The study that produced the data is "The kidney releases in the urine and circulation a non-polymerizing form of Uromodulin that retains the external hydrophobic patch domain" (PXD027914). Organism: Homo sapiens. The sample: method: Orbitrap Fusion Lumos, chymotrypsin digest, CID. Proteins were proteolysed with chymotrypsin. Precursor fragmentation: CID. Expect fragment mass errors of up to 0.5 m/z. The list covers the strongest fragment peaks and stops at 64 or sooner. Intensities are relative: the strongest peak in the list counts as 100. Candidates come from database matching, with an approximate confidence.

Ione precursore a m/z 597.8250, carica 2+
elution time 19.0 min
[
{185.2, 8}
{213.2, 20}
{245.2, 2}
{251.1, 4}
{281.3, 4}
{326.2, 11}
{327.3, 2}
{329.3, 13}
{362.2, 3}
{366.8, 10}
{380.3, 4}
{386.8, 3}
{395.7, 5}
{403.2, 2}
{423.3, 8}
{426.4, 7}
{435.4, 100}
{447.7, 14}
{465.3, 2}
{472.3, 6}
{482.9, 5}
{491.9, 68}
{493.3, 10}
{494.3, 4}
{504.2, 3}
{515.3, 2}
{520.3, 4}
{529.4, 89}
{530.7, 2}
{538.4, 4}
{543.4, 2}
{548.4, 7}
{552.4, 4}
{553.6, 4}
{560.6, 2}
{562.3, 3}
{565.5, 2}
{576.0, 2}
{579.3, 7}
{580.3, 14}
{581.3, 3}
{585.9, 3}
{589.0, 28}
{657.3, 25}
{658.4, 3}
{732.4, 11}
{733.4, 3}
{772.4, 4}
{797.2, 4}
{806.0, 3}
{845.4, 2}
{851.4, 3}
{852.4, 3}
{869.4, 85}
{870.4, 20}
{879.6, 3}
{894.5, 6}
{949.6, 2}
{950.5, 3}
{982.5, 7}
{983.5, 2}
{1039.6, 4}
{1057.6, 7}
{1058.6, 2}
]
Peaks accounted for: y3 +RC[Carbamidomethyl]H 472.3, y5 +GK 657.3, y5 2+ 329.3, y6 +D 772.4, y6 2+ 386.8, y7 +P 869.4, y7 2+ 435.4, y8 +L 982.5, y8 2+ 491.9, y9 2+ +L 548.4, b2 +VL 213.2, b3 +L 326.2, b4 +P 423.3, b5 +D 538.4, b8 +GKR 879.6, b9 +C[Carbamidomethyl] 1039.6, y7-H2O 851.4, b5-H2O 520.3, a2 185.2, parent-H2O 2+ 589.0, y5 M+1 658.4, y7 M+1 870.4, y8 M+1 983.5
Ranked matches:
  VLLPDGKRC[Carbamidomethyl]H: almost certain
Mods: carbamidomethylation on C9
Molecular formula: C51H87N17O14S
Precursor mass error: +1.3 ppm
Explained intensity: 62%
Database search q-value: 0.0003
Neutral mass: 1193.635 Da
Specificity: one end was not made by the enzyme
Order not fixed by the main ion series: G6-K7